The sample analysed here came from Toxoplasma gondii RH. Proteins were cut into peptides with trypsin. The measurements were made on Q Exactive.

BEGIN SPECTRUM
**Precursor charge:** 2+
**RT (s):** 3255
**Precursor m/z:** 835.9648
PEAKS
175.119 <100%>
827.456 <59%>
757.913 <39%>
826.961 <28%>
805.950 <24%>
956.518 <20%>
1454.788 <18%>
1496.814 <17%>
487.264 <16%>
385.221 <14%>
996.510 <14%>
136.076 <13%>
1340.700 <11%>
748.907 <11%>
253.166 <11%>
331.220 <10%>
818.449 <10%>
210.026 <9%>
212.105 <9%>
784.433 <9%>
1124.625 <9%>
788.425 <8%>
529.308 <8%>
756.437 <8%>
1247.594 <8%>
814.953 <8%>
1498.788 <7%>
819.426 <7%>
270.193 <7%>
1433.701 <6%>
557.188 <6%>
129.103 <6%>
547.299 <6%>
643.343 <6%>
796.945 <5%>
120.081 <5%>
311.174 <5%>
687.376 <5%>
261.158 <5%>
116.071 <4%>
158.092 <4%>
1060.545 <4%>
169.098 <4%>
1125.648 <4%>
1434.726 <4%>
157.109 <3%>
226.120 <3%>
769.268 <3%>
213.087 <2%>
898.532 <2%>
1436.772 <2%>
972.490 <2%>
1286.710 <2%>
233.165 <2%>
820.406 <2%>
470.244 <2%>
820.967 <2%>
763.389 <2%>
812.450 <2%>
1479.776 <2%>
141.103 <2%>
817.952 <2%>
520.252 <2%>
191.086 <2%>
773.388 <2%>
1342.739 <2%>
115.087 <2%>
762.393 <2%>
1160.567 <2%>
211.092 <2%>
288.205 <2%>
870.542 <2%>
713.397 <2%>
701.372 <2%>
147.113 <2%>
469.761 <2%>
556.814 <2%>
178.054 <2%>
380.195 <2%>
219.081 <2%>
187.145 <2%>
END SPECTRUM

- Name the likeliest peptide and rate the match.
  * IRDILSSLPESERR	very high

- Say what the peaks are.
  157.109 y1-H2O, 158.092 y1-NH3, 175.119 y1, 253.166 b2-NH3, 270.193 b2, 331.220 y2, 385.221 b3, 487.264 y8++, 547.299 y4, 701.372 y12++, 748.907 b13++, 773.388 y6, 826.961 prec-H2O++, 827.456 prec-NH3++, 870.542 a8, 898.532 b8, 1060.545 y9, 1124.625 b10, 1286.710 y11, 1340.700 b12, 1479.776 b13-NH3, 1496.814 b13

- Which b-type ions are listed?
  b2, b3, b8, b10, b12 and b13.

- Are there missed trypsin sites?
  n = 2; after R2 and R13.

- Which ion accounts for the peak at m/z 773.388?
  The identity of the m/z 773.388 peak is y6: the last 6 residues (PESERR), charge 1+.